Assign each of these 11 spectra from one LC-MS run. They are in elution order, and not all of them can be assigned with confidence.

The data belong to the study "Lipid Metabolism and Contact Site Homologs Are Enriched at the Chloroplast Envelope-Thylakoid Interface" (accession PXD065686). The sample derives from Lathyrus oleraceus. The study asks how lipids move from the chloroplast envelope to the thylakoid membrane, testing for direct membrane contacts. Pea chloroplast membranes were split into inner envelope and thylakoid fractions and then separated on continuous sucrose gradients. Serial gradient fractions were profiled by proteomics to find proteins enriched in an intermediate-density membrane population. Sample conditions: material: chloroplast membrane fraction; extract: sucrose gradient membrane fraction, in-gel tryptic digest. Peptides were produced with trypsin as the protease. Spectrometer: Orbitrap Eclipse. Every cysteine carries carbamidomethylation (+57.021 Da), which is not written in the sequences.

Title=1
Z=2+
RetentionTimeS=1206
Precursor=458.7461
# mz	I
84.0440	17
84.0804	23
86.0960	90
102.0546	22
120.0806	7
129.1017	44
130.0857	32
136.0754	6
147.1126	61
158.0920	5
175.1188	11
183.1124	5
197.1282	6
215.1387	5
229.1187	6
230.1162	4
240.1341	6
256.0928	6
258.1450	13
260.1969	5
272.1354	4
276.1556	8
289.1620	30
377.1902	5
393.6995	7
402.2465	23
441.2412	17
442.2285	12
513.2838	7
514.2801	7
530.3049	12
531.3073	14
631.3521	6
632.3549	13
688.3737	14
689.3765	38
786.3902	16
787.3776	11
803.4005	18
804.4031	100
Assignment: REVQQEK 70%
Marked peaks: 84.0440 immonium E-H2O; 84.0804 immonium K-NH3; 102.0546 immonium E; 129.1017 y1-H2O; 130.0857 y1-NH3; 147.1126 y1; 258.1450 y2-H2O; 276.1556 y2; 513.2838 b4; 631.3521 y5

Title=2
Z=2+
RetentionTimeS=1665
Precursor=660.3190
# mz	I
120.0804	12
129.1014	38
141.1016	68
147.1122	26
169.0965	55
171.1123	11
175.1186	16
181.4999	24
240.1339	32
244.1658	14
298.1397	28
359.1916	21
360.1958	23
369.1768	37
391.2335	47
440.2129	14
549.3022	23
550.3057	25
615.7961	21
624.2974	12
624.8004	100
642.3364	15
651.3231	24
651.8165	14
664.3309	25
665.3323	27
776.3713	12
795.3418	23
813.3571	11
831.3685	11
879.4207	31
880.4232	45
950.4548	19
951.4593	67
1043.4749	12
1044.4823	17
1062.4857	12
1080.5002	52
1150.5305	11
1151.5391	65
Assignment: no confident match

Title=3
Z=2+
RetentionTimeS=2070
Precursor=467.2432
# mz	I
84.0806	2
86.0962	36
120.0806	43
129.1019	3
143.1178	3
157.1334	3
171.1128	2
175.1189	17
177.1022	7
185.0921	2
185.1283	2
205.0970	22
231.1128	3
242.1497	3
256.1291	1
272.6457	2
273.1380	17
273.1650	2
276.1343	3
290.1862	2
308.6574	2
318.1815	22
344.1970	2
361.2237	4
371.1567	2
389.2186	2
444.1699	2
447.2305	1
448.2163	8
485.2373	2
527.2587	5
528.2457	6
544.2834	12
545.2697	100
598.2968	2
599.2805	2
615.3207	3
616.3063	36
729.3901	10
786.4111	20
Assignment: no peptide assigned
Some peaks fit a peptide that may have been co-isolated: FGLAPSANR [z=2] - 175.1189 y1; 205.0970 b2; 318.1815 b3; 389.2186 b4; 447.2305 y4; 544.2834 y5; 615.3207 y6

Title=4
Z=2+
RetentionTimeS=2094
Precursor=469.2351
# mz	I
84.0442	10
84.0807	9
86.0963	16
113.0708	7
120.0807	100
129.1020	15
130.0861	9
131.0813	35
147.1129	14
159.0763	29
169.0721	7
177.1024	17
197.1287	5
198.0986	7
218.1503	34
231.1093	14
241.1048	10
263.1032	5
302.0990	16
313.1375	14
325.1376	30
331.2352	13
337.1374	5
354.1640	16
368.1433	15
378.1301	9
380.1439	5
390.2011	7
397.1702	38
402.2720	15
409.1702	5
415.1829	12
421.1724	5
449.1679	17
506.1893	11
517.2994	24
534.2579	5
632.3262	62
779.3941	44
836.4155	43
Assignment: TGDQIFEK 30%
Marked peaks: 84.0442 immonium E-H2O; 84.0807 immonium K-NH3; 86.0963 immonium L/I; 120.0807 immonium F; 129.1020 y1-H2O; 130.0861 y1-NH3; 131.0813 a2; 147.1129 y1; 159.0763 b2; 390.2011 y6²⁺; 779.3941 y6; 836.4155 y7

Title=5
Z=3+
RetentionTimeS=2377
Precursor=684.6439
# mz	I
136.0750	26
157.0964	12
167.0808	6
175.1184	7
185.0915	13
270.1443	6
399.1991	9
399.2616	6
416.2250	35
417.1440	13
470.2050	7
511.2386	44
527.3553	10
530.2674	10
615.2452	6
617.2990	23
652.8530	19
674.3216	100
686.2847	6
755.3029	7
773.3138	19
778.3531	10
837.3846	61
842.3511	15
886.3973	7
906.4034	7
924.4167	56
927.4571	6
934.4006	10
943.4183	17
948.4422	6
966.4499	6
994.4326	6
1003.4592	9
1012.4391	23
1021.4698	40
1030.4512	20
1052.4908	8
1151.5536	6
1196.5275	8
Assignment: APTPM[+15.9949]GDSLGSPSYGSNPGSR at M+1 90%
Backbone bonds with an ion: 13 of 20
Marked peaks: 136.0750 immonium Y; 157.0964 SP-CO internal; 167.0808 SP-H2O internal; 175.1184 y1; 185.0915 SP internal; 270.1443 b3; 399.1991 y4-NH3; 416.2250 y4; 417.1440 PM[+15.9949]GD internal; 511.2386 y10²⁺; 530.2674 y5; 615.2452 PTPM[+15.9949]GD internal; 617.2990 y6; 674.3216 y7; 686.2847 b7; 755.3029 b8-H2O; 773.3138 b8; 837.3846 y8; 886.3973 b9; 906.4034 y9-H2O; 924.4167 y9; 943.4183 b10; 966.4499 b11-CH4SO; 1003.4592 y10-H2O; 1012.4391 b11-H2O; 1021.4698 y10; 1030.4512 b11; 1196.5275 b13-H2O
Likely also present: RPYYM[+15.9949]DPLVAK [z=2] - 527.3553 y5; 842.3511 b6; 1052.4908 b8; 1151.5536 b9

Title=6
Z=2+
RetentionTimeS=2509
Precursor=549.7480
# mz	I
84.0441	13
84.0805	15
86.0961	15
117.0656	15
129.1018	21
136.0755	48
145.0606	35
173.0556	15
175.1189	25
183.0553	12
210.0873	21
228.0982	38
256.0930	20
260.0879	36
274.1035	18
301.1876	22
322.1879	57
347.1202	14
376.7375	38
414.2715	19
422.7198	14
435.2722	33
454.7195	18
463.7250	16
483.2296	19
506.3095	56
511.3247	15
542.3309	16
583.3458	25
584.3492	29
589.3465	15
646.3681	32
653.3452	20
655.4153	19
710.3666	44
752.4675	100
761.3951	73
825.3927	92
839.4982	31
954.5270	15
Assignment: unassigned

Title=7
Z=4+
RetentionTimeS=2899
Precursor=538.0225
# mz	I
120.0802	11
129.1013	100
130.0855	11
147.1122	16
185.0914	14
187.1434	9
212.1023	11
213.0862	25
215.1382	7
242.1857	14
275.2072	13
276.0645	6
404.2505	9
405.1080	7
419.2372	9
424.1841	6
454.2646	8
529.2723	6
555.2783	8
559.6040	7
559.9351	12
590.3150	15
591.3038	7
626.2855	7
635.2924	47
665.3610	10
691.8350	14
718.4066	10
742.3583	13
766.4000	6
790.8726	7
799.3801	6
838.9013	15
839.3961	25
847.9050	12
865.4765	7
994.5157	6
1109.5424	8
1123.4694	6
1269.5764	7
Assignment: none found

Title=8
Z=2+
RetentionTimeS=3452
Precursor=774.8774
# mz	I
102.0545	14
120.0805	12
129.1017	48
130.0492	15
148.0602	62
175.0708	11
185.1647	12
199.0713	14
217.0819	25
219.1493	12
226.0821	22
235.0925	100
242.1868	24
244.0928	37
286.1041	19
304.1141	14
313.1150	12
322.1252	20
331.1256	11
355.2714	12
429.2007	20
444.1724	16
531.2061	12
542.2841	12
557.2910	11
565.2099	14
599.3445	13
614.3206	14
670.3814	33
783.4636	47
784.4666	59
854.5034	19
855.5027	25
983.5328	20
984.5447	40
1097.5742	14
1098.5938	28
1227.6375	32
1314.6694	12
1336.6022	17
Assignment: no confident match

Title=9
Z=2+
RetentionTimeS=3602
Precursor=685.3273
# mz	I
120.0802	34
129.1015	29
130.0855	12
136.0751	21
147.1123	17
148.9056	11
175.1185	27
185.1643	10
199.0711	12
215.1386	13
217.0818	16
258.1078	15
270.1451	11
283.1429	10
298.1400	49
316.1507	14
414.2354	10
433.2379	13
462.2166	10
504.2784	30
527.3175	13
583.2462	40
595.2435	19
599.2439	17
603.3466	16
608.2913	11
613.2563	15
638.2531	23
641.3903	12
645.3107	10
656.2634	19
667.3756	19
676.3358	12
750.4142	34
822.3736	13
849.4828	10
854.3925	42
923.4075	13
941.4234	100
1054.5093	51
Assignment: not identified

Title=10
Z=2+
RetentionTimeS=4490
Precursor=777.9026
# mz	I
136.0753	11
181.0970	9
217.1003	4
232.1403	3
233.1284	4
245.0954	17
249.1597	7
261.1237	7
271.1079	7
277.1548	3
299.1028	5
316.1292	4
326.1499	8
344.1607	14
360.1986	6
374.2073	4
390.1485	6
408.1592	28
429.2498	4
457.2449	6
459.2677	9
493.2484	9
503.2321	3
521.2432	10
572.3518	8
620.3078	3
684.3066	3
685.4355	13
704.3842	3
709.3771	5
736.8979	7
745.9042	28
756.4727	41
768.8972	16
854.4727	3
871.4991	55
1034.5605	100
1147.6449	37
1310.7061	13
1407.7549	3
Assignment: none found

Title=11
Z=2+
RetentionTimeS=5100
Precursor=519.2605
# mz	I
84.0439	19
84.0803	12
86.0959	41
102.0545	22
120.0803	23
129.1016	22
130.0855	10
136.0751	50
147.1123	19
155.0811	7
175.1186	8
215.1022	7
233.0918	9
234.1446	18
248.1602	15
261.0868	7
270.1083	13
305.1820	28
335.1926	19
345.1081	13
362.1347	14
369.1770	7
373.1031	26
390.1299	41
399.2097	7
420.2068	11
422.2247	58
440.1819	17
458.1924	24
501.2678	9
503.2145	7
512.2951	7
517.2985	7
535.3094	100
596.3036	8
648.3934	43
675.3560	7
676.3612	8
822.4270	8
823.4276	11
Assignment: unassigned